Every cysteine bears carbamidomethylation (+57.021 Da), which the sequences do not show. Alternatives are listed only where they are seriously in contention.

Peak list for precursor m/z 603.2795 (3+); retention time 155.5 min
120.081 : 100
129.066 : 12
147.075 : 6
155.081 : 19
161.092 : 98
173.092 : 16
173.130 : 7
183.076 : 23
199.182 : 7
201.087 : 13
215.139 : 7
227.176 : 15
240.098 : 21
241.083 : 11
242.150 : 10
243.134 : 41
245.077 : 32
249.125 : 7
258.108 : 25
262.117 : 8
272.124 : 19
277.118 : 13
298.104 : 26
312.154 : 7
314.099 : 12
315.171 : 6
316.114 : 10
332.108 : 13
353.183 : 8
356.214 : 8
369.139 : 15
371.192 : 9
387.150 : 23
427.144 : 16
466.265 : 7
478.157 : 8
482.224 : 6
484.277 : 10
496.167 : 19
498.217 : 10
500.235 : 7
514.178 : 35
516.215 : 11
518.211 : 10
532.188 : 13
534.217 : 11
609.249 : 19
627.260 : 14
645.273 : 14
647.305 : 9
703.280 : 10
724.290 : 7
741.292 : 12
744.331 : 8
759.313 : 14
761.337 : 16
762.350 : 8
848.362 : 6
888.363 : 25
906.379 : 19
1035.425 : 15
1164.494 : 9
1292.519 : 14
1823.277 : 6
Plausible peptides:
#1 EADESLNFEEQILEAA (99%)
Modifications: none
Molecular formula: C77H118N18O32
Monoisotopic mass: 1806.8160 Da
Mass error: +0.4 ppm
Share of listed intensity explained: 75%
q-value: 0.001
Species: Homo sapiens
Observed mass: 1806.817 Da
Specificity: one end was not made by the enzyme
Order taken from the database: E1-A2, E4-S5, E10-Q11, I12-E14
Peak annotations:
120.081 : 100 "Imm-F"
129.066 : 12 "n/a"
147.075 : 6 "n/a"
155.081 : 19 "n/a"
161.092 : 98 "y2"
173.092 : 16 "a2"
173.130 : 7 "n/a"
183.076 : 23 "b2-18"
199.182 : 7 "int IL-28"
201.087 : 13 "b2"
215.139 : 7 "int LE-28"
227.176 : 15 "int IL"
240.098 : 21 "int EQ-18"
241.083 : 11 "n/a"
242.150 : 10 "int QI"
243.134 : 41 "int LE"
245.077 : 32 "int DE"
249.125 : 7 "int FE-28"
258.108 : 25 "int EQ"
262.117 : 8 "int NF"
272.124 : 19 "y3-18"
277.118 : 13 "int FE"
298.104 : 26 "b3-18"
312.154 : 7 "n/a"
314.099 : 12 "int DES-18"
315.171 : 6 "n/a"
316.114 : 10 "b3"
332.108 : 13 "int DES"
353.183 : 8 "int EQI-18"
356.214 : 8 "n/a"
369.139 : 15 "int EEQ-18"
371.192 : 9 "int EQI"
387.150 : 23 "int EEQ"
427.144 : 16 "b4-18"
466.265 : 7 "n/a"
478.157 : 8 "n/a"
482.224 : 6 "n/a"
484.277 : 10 "int EQIL"
496.167 : 19 "n/a"
498.217 : 10 "n/a"
500.235 : 7 "int EEQI"
514.178 : 35 "b5-18"
516.215 : 11 "n/a"
518.211 : 10 "n/a"
532.188 : 13 "b5"
534.217 : 11 "int FEEQ"
609.249 : 19 "n/a"
627.260 : 14 "b6-18"
645.273 : 14 "b6"
647.305 : 9 "n/a"
703.280 : 10 "n/a"
724.290 : 7 "n/a"
741.292 : 12 "n/a"
744.331 : 8 "n/a"
759.313 : 14 "b7"
761.337 : 16 "n/a"
762.350 : 8 "n/a"
848.362 : 6 "n/a"
888.363 : 25 "b8-18"
906.379 : 19 "b8"
1035.425 : 15 "b9"
1164.494 : 9 "n/a"
1292.519 : 14 "b11"
1823.277 : 6 "n/a"

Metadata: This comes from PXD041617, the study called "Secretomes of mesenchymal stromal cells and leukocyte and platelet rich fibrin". organism=Homo sapiens. Sample details: material: L-PRF conditioned medium; extract: conditioned medium, 3 kDa ultrafiltration. Protease used: trypsin. Instrument: LTQ Orbitrap Elite (fragmentation by HCD).